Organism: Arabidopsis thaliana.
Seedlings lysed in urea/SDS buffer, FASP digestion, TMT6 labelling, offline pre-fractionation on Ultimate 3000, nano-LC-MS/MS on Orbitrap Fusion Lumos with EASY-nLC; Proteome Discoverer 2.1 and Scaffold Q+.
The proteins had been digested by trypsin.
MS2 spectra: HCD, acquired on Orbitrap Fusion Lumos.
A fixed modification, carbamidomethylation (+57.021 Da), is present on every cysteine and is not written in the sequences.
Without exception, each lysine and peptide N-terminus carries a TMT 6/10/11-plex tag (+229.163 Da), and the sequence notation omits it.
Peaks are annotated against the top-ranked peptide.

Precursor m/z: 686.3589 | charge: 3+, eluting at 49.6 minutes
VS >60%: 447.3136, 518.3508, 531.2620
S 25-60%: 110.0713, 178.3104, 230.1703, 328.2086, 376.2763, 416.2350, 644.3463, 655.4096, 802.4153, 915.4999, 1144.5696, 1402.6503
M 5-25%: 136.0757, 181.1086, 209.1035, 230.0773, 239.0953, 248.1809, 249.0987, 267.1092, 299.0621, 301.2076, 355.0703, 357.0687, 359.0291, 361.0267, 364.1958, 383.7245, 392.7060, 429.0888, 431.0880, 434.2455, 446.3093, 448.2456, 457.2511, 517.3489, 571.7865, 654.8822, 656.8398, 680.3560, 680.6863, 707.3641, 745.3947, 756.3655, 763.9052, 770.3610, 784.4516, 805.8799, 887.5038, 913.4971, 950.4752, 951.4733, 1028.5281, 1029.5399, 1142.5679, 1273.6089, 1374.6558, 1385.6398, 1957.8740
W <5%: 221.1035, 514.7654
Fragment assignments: 518.35 [y3]; 447.31 [y2]; 531.26 [b3]; 110.07 [H immonium]; 802.42 [b6]; 376.28 [y1]; 655.41 [y4]; 328.21 [y4++]; 1402.65 [b11]; 230.17 [cleaved tag]; 915.50 [b7]; 416.24 [b2]; 1144.57 [b9]; 644.35 [b4]; 745.39 [b5]; 1273.61 [b10]; 770.36 [b12++]; 763.91 [y12++]; 784.45 [y5]; 680.69 [parent-NH3+++]; 1029.54 [b8]; 887.50 [a7]; 805.88 [b13++]; 209.10 [internal-HA]; 1142.57 [y8]; 680.36 [parent-H2O+++]; 301.21 [b1]; 383.72 [y5-H2O++]; 1028.53 [y7]; 571.79 [y8++]; 267.11 [internal-EH]; 1374.66 [a11]; 230.08 [internal-ND]; 457.25 [y6++]; 707.36 [y11++]; 448.25 [y6-H2O++]; 249.10 [internal-EH-H2O]; 913.50 [y6]; 656.84 [y10++]; 1385.64 [b11-NH3]; 181.11 [internal-HA-CO]; 514.77 [y7++]
Peptide: ADDLTGINDEEHAAK (prob. 0.99)
PTMs: only the fixed ones | Elemental formula: C81[13C]8H143N21[15N]2O32 | Calculated monoisotopic mass: 2056.0479 Da | Intensity explained: 80% | Backbone bonds with an ion: 14 of 14 | Measured neutral mass: 2056.055 Da | Order not shown by the fragments: none